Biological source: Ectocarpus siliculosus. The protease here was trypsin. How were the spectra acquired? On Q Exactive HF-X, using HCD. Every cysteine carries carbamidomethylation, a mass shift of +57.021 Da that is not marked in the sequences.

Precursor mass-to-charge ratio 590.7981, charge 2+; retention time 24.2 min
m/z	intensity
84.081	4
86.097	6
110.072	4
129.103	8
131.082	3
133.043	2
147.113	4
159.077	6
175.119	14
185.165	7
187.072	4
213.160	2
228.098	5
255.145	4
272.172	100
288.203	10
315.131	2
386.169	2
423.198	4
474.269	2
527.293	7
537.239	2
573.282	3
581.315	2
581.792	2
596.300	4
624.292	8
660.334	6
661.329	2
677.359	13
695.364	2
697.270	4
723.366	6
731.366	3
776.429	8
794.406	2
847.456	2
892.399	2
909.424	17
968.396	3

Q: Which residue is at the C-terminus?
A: Arginine (R).

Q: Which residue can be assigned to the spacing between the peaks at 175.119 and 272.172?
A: The two peaks differ by 97.053; this matches proline (P), residue mass 97.053.

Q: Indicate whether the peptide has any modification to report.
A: No, nothing to report.

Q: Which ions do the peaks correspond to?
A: 175.119 = y1 +R, 272.172 = y2 +P, 213.160 = b2 +VI, 624.292 = b5 +CNH, 723.366 = b6 +V, 794.406 = b7 +A, 909.424 = b8 +D, 255.145 = y2-17, 892.399 = b8-17, 185.165 = a2, 596.300 = a5, 695.364 = a6, 581.792 = p-18(2+), 159.077 = internal AD-28, 187.072 = internal AD, 423.198 = internal HVAD, 86.097 = Imm-L/I, 110.072 = Imm-H, 133.043 = Imm-C(cam)

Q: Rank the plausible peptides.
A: VICNHVADPR 0.99

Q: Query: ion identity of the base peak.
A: m/z 272.172, ion y2, the last 2 residues (PR), charge 1+.

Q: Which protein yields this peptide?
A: RanBD1 domain-containing protein (Esi_0044_0106, D8LNF2), residues 306 to 315.

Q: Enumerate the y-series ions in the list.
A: y1 and y2.

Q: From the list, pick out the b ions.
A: b2, b5, b6, b7 and b8.